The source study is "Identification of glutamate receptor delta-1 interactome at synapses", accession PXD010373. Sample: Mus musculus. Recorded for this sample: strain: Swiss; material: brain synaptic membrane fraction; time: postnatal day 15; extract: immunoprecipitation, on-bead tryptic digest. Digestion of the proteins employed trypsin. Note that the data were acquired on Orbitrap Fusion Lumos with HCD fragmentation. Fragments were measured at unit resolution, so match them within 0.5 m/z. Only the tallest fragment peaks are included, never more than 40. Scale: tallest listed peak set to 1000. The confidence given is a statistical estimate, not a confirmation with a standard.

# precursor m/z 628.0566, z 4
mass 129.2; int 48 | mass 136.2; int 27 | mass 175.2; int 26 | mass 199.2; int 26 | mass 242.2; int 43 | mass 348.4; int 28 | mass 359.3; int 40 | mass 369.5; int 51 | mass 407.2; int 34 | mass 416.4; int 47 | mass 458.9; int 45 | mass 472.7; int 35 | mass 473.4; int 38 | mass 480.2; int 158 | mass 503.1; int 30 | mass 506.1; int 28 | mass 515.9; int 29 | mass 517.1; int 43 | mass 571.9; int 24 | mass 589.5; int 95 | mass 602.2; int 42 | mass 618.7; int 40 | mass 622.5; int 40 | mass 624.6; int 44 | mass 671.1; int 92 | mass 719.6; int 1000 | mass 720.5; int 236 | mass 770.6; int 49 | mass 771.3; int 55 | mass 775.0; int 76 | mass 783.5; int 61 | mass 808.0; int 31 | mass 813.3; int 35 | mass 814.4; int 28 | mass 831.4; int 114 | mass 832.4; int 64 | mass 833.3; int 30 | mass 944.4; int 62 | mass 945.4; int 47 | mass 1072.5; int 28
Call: SDYHVTQLQPYFENGRVHYR
Estimated probability: 0.99
Next best: nothing close
Mods: none
Formula: C113H161N33O33
Intensity explained: 63%
From protein: Rho GTPase-activating protein 32 (Arhgap32, Q811P8)
Organism: Mus musculus
Order not shown by the fragments: S1-H4, T6-Q7, E13-R20
Interpreted peaks:
719.6  y11 2+
480.2  y11 3+
831.4  b7
589.5  y9 2+
671.1  y10 2+
832.4  b7 M+1
944.4  b8
783.5  y12 2+
945.4  b8 M+1
416.4  b7 2+
602.2  b5
813.3  b7-H2O
472.7  b8 2+
503.1  b4
515.9  y8 2+
136.2  imm(Y)